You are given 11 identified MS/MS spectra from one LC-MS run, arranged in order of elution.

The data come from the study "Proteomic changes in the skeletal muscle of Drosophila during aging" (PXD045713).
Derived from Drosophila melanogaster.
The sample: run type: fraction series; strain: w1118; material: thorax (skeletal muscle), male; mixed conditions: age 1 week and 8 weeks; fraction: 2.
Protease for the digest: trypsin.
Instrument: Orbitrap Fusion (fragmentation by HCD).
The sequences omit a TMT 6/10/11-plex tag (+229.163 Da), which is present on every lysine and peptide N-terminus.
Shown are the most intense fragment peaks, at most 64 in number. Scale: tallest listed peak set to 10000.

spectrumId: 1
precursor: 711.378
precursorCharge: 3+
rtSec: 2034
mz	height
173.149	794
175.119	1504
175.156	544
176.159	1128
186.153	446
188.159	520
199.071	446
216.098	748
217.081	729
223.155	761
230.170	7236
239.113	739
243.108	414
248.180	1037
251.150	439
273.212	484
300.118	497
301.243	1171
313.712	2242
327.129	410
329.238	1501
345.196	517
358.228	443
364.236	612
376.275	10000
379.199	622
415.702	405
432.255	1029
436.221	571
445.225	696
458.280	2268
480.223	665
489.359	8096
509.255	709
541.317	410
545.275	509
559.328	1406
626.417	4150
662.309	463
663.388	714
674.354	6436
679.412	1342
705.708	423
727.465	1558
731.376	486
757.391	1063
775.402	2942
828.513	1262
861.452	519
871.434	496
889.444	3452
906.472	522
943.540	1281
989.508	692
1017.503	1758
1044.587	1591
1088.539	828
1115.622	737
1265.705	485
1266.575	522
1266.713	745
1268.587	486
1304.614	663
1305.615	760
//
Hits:
1. VETDTNQATDTTHIK | high, 99%
Share of listed intensity explained: 78% | Measured neutral mass: 2131.112 Da
Matched peaks:
- 199.071: int(TD-H2O)
- 216.098: int(TN)
- 217.081: int(TD)
- 223.155: int(HI-CO)
- 230.170: whole tag
- 239.113: int(TH)
- 243.108: int(NQ)
- 251.150: int(HI)
- 301.243: a1
- 313.712: y3^2
- 329.238: b1
- 364.236: y4^2
- 376.275: y1
- 458.280: b2
- 489.359: y2
- 541.317: b3-H2O
- 559.328: b3
- 626.417: y3
- 674.354: b4
- 705.708: prec-NH3^3
- 727.465: y4
- 757.391: b5-H2O
- 775.402: b5
- 828.513: y5
- 861.452: a6
- 871.434: b6-H2O
- 889.444: b6
- 943.540: y6
- 989.508: a7
- 1017.503: b7
- 1044.587: y7
- 1088.539: b8
- 1115.622: y8
- 1304.614: b10
- 1305.615: b10 M+1

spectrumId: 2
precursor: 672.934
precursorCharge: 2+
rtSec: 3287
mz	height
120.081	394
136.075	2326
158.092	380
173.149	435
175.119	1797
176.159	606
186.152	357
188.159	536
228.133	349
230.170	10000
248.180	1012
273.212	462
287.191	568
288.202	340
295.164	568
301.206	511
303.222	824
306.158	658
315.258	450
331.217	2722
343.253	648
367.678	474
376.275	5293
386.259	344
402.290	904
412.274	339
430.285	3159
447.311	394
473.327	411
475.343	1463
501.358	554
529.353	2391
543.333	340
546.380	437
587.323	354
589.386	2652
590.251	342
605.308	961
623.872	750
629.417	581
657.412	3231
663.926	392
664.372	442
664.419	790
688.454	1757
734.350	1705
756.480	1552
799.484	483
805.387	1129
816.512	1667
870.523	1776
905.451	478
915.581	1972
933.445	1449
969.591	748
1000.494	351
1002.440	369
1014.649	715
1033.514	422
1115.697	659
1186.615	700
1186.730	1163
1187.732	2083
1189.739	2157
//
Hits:
1. TVVQVNVK | high, 99%
Share of listed intensity explained: 61% | Measured neutral mass: 1343.853 Da
Matched peaks:
- 228.133: int(VQ)
- 230.170: whole tag
- 303.222: a1
- 331.217: b1
- 376.275: y1
- 402.290: a2
- 412.274: b2-H2O
- 430.285: b2
- 475.343: y2
- 501.358: a3
- 529.353: b3
- 589.386: y3
- 629.417: a4
- 657.412: b4
- 663.926: prec-H2O^2
- 664.419: prec-NH3^2
- 688.454: y4
- 756.480: b5
- 799.484: y5-NH3
- 816.512: y5
- 870.523: b6
- 915.581: y6
- 969.591: b7
- 1014.649: y7

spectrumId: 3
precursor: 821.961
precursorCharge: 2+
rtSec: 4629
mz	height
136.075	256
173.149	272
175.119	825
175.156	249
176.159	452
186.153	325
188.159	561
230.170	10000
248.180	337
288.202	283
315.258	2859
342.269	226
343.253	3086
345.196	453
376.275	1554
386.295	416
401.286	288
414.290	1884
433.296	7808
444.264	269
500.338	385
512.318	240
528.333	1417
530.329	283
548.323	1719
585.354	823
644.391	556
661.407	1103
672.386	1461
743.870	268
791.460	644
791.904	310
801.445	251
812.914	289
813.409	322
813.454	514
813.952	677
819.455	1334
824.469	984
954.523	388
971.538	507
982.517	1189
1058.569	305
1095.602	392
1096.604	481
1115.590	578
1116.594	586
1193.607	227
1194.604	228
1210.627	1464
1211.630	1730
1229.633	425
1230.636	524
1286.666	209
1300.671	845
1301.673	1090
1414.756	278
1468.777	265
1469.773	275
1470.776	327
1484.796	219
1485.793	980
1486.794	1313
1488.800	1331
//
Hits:
1. IANGSFYLDGK | high, 99%
Share of listed intensity explained: 82% | Measured neutral mass: 1641.907 Da
Matched peaks:
- 136.075: imm. Y
- 230.170: whole tag
- 315.258: a1
- 343.253: b1
- 376.275: y1
- 386.295: a2
- 414.290: b2
- 433.296: y2
- 500.338: a3
- 528.333: b3
- 548.323: y3
- 585.354: b4
- 644.391: a5
- 661.407: y4
- 672.386: b5
- 791.460: a6
- 801.445: b6-H2O
- 813.454: prec-NH3^2
- 813.952: prec-NH3^2 M+1
- 819.455: b6
- 824.469: y5
- 954.523: a7
- 971.538: y6
- 982.517: b7
- 1058.569: y7
- 1095.602: b8
- 1096.604: b8 M+1
- 1115.590: y8
- 1116.594: y8 M+1
- 1193.607: b9-NH3
- 1194.604: b9-NH3 M+1
- 1210.627: b9
- 1211.630: y9-H2O
- 1229.633: y9
- 1230.636: y9 M+1
- 1300.671: y10
- 1301.673: y10 M+1

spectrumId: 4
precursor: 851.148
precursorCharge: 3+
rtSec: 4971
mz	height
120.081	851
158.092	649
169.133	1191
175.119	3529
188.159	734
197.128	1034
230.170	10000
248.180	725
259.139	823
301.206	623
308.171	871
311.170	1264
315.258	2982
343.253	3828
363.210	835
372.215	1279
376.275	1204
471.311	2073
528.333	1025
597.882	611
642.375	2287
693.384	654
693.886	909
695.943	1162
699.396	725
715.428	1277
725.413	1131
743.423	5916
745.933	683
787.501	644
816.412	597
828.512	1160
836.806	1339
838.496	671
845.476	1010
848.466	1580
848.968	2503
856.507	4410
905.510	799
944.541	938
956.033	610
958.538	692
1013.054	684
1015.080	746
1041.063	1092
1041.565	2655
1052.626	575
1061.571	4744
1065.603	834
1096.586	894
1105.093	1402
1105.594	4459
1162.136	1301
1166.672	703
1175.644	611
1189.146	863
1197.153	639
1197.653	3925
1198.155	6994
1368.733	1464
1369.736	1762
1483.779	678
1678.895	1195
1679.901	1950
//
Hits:
1. IQGNTIPVNPARPNNVLTFTR | high, 99%
Share of listed intensity explained: 67% | Measured neutral mass: 2550.422 Da
Matched peaks:
- 120.081: imm. F
- 158.092: y1-NH3
- 169.133: int(PV-CO)
- 175.119: y1
- 197.128: int(PV)
- 230.170: whole tag
- 259.139: y2-NH3
- 311.170: int(PVN)
- 315.258: a1
- 343.253: b1
- 471.311: b2
- 528.333: b3
- 642.375: b4
- 693.384: y12^2
- 693.886: y12^2 M+1
- 715.428: a5
- 725.413: b5-H2O
- 743.423: b5
- 745.933: b12^2
- 828.512: a6
- 838.496: b6-H2O
- 845.476: prec-NH3^3
- 848.466: y15^2
- 848.968: y15^2 M+1
- 856.507: b6
- 1041.063: y19^2
- 1041.565: y19^2 M+1
- 1052.626: b8
- 1061.571: y9
- 1096.586: y20-NH3^2
- 1105.093: y20^2
- 1166.672: b9
- 1368.733: y12-NH3
- 1369.736: y12-NH3 M+1
- 1678.895: y15-NH3
- 1679.901: y15-NH3 M+1

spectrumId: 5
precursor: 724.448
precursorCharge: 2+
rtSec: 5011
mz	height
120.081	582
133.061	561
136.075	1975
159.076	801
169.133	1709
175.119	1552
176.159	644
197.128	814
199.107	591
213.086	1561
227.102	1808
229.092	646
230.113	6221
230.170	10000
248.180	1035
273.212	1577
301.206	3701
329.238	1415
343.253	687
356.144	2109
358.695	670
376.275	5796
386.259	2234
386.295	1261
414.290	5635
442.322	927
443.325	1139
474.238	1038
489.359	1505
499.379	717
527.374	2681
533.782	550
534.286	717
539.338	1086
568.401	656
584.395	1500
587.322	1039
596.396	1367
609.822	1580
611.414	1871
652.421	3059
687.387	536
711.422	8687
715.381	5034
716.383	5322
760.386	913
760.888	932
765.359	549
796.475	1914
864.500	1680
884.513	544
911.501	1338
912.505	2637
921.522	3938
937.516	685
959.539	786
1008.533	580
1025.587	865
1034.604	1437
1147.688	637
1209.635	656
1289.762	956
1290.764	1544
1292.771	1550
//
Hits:
1. ALIGPDYIK | high, 99%
Share of listed intensity explained: 41% | Measured neutral mass: 1446.881 Da
Matched peaks:
- 136.075: imm. Y
- 230.170: whole tag
- 273.212: a1
- 301.206: b1
- 376.275: y1
- 386.295: a2
- 414.290: b2
- 489.359: y2
- 499.379: a3
- 527.374: b3
- 584.395: b4
- 652.421: y3
- 796.475: b6
- 864.500: y5
- 921.522: y6
- 959.539: b7
- 1034.604: y7
- 1147.688: y8

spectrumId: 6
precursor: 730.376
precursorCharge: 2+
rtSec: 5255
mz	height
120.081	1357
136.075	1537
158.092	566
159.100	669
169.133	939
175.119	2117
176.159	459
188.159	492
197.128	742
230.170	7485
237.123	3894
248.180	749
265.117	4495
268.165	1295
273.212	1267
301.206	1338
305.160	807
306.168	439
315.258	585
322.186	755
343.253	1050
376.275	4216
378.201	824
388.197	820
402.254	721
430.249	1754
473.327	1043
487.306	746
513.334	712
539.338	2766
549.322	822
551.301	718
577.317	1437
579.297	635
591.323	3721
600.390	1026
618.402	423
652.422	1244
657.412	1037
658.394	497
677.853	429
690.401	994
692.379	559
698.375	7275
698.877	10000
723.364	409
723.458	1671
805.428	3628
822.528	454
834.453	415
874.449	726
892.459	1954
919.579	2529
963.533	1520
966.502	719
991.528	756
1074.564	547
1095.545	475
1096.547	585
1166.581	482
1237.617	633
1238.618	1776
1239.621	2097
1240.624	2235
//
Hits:
1. AEFLDSVM(ox)FR | high, 99%
Share of listed intensity explained: 53% | Measured neutral mass: 1458.737 Da
Matched peaks:
- 120.081: imm. F
- 158.092: y1-NH3
- 175.119: y1
- 230.170: whole tag
- 273.212: a1
- 301.206: b1
- 305.160: y2-NH3
- 322.186: y2
- 402.254: a2
- 430.249: b2
- 549.322: a3
- 577.317: b3
- 591.323: y5-CH4SO
- 690.401: b4
- 698.375: prec-CH4SO^2
- 698.877: prec-CH4SO^2 M+1
- 805.428: b5
- 874.449: b6-H2O
- 892.459: b6
- 963.533: a7
- 966.502: y8-CH4SO
- 991.528: b7
- 1074.564: b8-CH4SO
- 1095.545: y9-CH4SO
- 1096.547: y9-CH4SO M+1

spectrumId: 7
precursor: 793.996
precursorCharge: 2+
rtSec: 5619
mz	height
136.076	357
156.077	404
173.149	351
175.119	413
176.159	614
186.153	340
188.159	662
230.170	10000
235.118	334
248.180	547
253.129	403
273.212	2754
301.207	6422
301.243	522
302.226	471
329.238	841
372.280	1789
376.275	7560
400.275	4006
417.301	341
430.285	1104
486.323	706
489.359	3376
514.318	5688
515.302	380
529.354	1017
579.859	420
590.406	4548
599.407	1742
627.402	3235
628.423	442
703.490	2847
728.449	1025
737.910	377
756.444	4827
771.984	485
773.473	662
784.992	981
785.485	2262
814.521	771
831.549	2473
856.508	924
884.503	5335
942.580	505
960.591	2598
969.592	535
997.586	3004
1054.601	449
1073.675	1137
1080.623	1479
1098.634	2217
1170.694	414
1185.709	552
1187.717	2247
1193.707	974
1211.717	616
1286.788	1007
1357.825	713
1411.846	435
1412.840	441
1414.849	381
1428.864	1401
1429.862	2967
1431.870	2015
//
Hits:
1. AVNLEQLTIK | high, 99%
Share of listed intensity explained: 81% | Measured neutral mass: 1585.977 Da
Matched peaks:
- 230.170: whole tag
- 273.212: a1
- 301.207: b1
- 372.280: a2
- 376.275: y1
- 400.275: b2
- 486.323: a3
- 489.359: y2
- 514.318: b3
- 590.406: y3
- 599.407: a4
- 627.402: b4
- 703.490: y4
- 728.449: a5
- 756.444: b5
- 784.992: prec-H2O^2
- 785.485: prec-NH3^2
- 814.521: y5-NH3
- 831.549: y5
- 856.508: a6
- 884.503: b6
- 942.580: y6-H2O
- 960.591: y6
- 969.592: a7
- 997.586: b7
- 1073.675: y7
- 1080.623: b8-H2O
- 1098.634: b8
- 1170.694: y8-NH3
- 1187.717: y8
- 1193.707: b9-H2O
- 1211.717: b9
- 1286.788: y9

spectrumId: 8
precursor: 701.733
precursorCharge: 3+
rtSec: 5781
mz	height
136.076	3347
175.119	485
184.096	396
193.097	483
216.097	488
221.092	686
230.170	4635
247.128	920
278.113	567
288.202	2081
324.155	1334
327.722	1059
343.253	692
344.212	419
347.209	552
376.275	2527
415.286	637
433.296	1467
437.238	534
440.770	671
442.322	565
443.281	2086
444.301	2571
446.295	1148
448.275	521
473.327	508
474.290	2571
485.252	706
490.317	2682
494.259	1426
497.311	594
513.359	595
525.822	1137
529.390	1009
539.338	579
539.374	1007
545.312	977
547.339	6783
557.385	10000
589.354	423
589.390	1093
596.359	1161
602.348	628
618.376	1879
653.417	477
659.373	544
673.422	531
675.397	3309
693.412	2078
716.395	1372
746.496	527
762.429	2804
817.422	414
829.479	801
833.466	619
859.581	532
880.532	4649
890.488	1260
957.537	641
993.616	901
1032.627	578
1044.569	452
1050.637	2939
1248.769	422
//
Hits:
1. LTIPPELGYGASGAGGGK | high, 99%
Share of listed intensity explained: 67% | Measured neutral mass: 2102.177 Da
Matched peaks:
- 136.076: imm. Y
- 193.097: int(GY-CO)
- 216.097: int(GAS)
- 221.092: int(GY)
- 230.170: whole tag
- 278.113: int(GYG)
- 324.155: int(PPE)
- 343.253: b1
- 376.275: y1
- 415.286: y2-H2O
- 433.296: y2
- 437.238: y9-NH3^2
- 444.301: b2
- 490.317: y3
- 494.259: int(PPELG)
- 529.390: a3
- 539.374: b3-H2O
- 547.339: y4
- 557.385: b3
- 618.376: y5
- 675.397: y6
- 762.429: y7
- 833.466: y8
- 880.532: b6
- 890.488: y9
- 993.616: b7
- 1032.627: b8-H2O
- 1050.637: b8

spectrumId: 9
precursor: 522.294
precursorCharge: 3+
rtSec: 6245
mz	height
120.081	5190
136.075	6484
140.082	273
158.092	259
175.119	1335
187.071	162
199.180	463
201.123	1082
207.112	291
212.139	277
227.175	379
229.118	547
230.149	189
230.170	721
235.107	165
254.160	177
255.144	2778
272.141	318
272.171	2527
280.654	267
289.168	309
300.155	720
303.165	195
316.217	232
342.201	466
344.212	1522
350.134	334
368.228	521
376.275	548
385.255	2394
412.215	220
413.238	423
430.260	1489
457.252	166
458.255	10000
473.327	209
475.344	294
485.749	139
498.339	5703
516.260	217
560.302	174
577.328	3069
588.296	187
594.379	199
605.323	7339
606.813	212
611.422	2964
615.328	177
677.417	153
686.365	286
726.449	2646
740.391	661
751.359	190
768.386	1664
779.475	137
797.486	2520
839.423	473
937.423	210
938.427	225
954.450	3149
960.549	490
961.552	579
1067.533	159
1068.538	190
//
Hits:
1. NNFYADILLPR | high, 99%
Share of listed intensity explained: 94% | Measured neutral mass: 1563.860 Da
Matched peaks:
- 120.081: imm. F
- 136.075: imm. Y
- 158.092: y1-NH3
- 175.119: y1
- 187.071: int(AD)
- 199.180: int(IL-CO)
- 201.123: int(DI-CO)
- 207.112: int(YA-CO)
- 227.175: int(IL)
- 229.118: int(DI)
- 230.170: whole tag
- 235.107: int(YA)
- 254.160: y2-H2O
- 255.144: y2-NH3
- 272.171: y2
- 300.155: int(ADI)
- 316.217: a1
- 342.201: int(DIL)
- 344.212: b1
- 350.134: int(YAD)
- 368.228: y3-NH3
- 385.255: y3
- 413.238: int(ADIL)
- 430.260: a2
- 458.255: b2
- 498.339: y4
- 577.328: a3
- 588.296: b3-NH3
- 605.323: b3
- 611.422: y5
- 726.449: y6
- 740.391: a4
- 751.359: b4-NH3
- 768.386: b4
- 779.475: y7-H2O
- 797.486: y7
- 839.423: b5
- 937.423: b6-NH3
- 938.427: b6-NH3 M+1
- 954.450: b6
- 960.549: y8
- 961.552: y8 M+1
- 1067.533: b7
- 1068.538: b7 M+1

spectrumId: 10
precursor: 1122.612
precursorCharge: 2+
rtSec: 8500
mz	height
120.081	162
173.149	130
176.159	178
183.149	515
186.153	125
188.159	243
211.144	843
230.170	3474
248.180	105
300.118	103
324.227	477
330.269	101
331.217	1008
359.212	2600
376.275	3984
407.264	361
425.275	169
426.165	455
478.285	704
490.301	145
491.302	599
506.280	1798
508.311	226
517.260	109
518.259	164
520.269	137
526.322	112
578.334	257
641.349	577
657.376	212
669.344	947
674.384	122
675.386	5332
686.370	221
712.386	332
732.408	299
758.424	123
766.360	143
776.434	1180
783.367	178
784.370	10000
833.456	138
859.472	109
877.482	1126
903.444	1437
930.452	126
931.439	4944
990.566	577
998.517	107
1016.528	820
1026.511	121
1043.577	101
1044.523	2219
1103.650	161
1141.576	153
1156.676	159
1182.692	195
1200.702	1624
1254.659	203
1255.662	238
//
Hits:
1. EFYDFIPLLTTPSDK | high, 99%
Share of listed intensity explained: 93% | Measured neutral mass: 2243.209 Da
Matched peaks:
- 120.081: imm. F
- 183.149: int(IP-CO)
- 211.144: int(IP)
- 230.170: whole tag
- 300.118: int(PSD)
- 324.227: int(IPL)
- 331.217: a1
- 359.212: b1
- 376.275: y1
- 425.275: int(PLLT)
- 426.165: int(FYD)
- 478.285: a2
- 491.302: y2
- 506.280: b2
- 526.322: int(PLLTT)
- 578.334: y3
- 641.349: a3
- 657.376: y4-H2O
- 669.344: b3
- 675.386: y4
- 758.424: y5-H2O
- 766.360: b4-H2O
- 776.434: y5
- 784.370: b4
- 859.472: y6-H2O
- 877.482: y6
- 903.444: a5
- 931.439: b5
- 990.566: y7
- 1016.528: a6
- 1026.511: b6-H2O
- 1044.523: b6
- 1103.650: y8
- 1141.576: b7
- 1182.692: y9-H2O
- 1200.702: y9
- 1254.659: b8
- 1255.662: b8 M+1

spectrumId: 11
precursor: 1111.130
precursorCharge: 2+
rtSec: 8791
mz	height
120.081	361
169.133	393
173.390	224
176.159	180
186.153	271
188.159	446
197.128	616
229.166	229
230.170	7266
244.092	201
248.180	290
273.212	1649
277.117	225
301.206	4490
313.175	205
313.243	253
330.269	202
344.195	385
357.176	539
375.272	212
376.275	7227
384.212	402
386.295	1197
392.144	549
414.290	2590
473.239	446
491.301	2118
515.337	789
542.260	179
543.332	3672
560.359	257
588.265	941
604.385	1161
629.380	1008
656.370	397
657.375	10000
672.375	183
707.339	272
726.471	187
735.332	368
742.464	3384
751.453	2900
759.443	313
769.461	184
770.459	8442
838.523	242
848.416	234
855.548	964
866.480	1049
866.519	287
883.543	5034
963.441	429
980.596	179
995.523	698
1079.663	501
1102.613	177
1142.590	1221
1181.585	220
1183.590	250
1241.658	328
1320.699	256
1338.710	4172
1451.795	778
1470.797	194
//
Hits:
1. AIENLLPVFEDFLDK | high, 99%
Share of listed intensity explained: 93% | Measured neutral mass: 2220.245 Da
Matched peaks:
- 120.081: imm. F
- 169.133: int(PV-CO)
- 197.128: int(PV)
- 230.170: whole tag
- 244.092: int(EN)
- 273.212: a1
- 277.117: int(FE)
- 301.206: b1
- 344.195: int(PVF)
- 357.176: int(IEN)
- 376.275: y1
- 386.295: a2
- 392.144: int(FED)
- 414.290: b2
- 473.239: int(PVFE)
- 491.301: y2
- 515.337: a3
- 543.332: b3
- 588.265: int(PVFED)
- 604.385: y3
- 629.380: a4
- 657.375: b4
- 735.332: int(PVFEDF)
- 742.464: a5
- 751.453: y4
- 770.459: b5
- 855.548: a6
- 866.480: y5
- 866.519: b6-NH3
- 883.543: b6
- 980.596: b7
- 995.523: y6
- 1079.663: b8
- 1102.613: prec-NH3^2
- 1142.590: y7
- 1241.658: y8
- 1320.699: y9-H2O
- 1338.710: y9
- 1451.795: y10
- 1470.797: b11